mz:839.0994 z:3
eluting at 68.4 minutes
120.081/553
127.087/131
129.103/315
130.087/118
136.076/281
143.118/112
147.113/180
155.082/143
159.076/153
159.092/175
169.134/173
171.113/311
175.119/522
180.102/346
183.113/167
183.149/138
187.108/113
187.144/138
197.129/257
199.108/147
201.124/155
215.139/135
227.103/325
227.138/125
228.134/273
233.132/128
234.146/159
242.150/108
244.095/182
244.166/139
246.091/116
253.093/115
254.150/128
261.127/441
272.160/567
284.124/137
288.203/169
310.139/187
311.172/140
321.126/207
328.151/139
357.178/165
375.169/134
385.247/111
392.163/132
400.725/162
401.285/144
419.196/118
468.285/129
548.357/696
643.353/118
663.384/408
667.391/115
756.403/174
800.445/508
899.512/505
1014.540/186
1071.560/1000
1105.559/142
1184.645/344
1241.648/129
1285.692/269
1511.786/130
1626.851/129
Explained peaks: 175.119 is y1 | 288.203 is y2 | 401.285 is y3 | 548.357 is y4 | 663.384 is y5 | 800.445 is y6 | 400.725 is y6++ | 899.512 is y7 | 1014.540 is y8 | 1071.560 is y9 | 1184.645 is y10 | 1285.692 is y11 | 643.353 is y11++ | 1511.786 is y13 | 756.403 is y13++ | 159.076 is b2 | 272.160 is b3 | 385.247 is b4 | 254.150 is b3-H2O | 244.166 is a3 | 127.087 is int GP-CO | 143.118 is int GI-CO | 155.082 is int GP | 171.113 is int GI | 187.144 is int TL-CO | 197.129 is int TL-H2O | 199.108 is int PE-CO | 215.139 is int TL | 227.103 is int PE | 228.134 is int LN | 253.093 is int HD | 284.124 is int GPE | 310.139 is int PET-H2O | 328.151 is int PET | 375.169 is int LNM[Oxidation] | 120.081 is immonium F
Plausible peptides:
1. TGILMLNM[Oxidation]GGPETLGDVHDFLLR | 0.60
2. TGILM[Oxidation]LNMGGPETLGDVHDFLLR | 0.40
The fragments leave the site open.
Precursor neutral mass: 2514.276 Da

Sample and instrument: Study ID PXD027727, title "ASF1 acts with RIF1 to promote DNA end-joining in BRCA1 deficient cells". The sample is from Homo sapiens. Conditions of this sample: strain: HEK293T; material: cells; genotype: overexpression of SFB-tagged ASF1A; treatment: bait: SFB-ASF1A; extract: tandem affinity purification. The sample was digested using trypsin. MS2 spectra: HCD, acquired on Q Exactive HF.